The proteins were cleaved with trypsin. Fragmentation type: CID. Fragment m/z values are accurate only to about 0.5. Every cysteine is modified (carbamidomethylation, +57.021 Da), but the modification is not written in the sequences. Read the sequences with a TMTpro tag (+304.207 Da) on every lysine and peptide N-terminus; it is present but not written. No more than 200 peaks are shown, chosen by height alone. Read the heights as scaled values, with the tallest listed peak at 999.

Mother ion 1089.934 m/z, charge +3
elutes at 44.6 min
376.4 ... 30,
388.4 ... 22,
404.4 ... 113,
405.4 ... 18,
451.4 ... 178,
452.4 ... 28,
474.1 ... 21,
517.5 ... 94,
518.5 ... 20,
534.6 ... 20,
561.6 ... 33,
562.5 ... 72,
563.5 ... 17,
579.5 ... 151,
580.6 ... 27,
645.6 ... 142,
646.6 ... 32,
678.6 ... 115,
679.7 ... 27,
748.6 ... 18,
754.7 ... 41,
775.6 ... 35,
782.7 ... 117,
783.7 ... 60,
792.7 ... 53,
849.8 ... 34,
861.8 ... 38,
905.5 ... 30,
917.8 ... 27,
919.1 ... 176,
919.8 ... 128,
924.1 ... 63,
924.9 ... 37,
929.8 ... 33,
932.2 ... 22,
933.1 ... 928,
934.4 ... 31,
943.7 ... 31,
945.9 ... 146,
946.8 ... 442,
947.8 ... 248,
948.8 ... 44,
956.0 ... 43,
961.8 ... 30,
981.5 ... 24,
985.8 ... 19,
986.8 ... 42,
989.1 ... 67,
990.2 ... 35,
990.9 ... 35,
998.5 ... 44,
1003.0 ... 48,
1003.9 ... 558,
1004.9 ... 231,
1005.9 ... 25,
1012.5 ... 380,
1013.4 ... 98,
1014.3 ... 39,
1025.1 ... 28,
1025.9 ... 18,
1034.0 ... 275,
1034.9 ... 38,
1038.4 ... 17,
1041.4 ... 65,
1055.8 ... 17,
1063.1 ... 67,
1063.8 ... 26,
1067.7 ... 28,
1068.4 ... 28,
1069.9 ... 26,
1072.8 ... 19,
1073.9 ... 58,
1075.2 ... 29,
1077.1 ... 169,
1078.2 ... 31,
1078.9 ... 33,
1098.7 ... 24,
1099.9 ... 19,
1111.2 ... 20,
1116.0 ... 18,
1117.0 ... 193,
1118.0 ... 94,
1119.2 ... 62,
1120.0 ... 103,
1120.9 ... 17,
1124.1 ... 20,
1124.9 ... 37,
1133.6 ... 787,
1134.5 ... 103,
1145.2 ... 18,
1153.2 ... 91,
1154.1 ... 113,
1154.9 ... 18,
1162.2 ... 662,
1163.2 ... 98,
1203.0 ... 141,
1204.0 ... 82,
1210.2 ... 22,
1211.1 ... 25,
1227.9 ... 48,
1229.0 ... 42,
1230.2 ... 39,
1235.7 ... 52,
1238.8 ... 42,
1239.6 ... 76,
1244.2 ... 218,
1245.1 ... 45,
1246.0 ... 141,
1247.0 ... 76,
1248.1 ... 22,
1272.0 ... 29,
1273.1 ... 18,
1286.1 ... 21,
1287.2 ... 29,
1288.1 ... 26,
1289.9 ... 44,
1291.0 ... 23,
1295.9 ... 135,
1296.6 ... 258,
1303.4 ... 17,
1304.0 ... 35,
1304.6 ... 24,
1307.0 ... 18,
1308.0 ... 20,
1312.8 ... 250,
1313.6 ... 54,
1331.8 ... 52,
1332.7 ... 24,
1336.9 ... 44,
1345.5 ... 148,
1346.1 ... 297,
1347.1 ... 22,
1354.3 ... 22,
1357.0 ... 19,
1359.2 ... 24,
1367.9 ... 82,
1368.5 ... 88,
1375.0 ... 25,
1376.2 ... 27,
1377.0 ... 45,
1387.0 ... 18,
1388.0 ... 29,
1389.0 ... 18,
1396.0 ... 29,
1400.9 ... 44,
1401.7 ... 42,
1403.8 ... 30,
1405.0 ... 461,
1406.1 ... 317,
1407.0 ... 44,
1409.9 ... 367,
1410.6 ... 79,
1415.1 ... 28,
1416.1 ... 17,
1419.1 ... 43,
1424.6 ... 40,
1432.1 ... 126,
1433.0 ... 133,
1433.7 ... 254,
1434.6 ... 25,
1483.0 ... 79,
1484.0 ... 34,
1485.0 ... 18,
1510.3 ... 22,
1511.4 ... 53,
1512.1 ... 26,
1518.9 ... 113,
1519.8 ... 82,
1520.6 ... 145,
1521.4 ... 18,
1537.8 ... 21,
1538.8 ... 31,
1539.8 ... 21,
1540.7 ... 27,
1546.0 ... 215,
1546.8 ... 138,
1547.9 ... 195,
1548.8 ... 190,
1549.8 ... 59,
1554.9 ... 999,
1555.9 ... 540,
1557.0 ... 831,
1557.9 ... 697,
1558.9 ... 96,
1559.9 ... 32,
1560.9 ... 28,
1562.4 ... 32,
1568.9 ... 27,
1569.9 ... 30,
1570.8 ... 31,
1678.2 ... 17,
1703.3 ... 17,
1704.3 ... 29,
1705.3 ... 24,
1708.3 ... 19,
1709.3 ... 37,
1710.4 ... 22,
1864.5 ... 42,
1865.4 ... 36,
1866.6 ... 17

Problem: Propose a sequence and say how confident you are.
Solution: {"VLQHYQESDKGEELGPGNVQK": 0.99}

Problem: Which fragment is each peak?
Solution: 404.4: b1, 405.4: b1 iso1, 451.4: y1, 452.4: y1 iso1, 517.5: b2, 518.5: b2 iso1, 579.5: y2, 580.6: y2 iso1, 645.6: b3 or b8++, 678.6: y3, 679.7: y3 iso1, 782.7: b4, 783.7: b4 iso1, 792.7: y4, 849.8: y5, 919.1: b10++, 945.9: b5, 946.8: y6, 1003.9: y7, 1004.9: y7 iso1, 1012.5: b12++, 1034.0: y14++, 1073.9: b6, 1117.0: y8, 1118.0: y8 iso1, 1203.0: b7, 1204.0: b7 iso1, 1246.0: y9, 1247.0: y9 iso1, 1289.9: b8, 1291.0: b8 iso1, 1295.9: b18++, 1345.5: b19++, 1375.0: y10, 1405.0: b9, 1406.1: b9 iso1, 1432.1: y11, 1433.0: y20++

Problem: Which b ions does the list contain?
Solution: b1, b2, b4, b5, b6, b7, b8, b9, b10, b12, b18 and b19.

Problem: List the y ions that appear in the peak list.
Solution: y1, y2, y3, y4, y5, y6, y7, y8, y9, y10, y11, y14 and y20.

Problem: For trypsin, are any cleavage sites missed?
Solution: Missed cleavage count: 1; located after K10.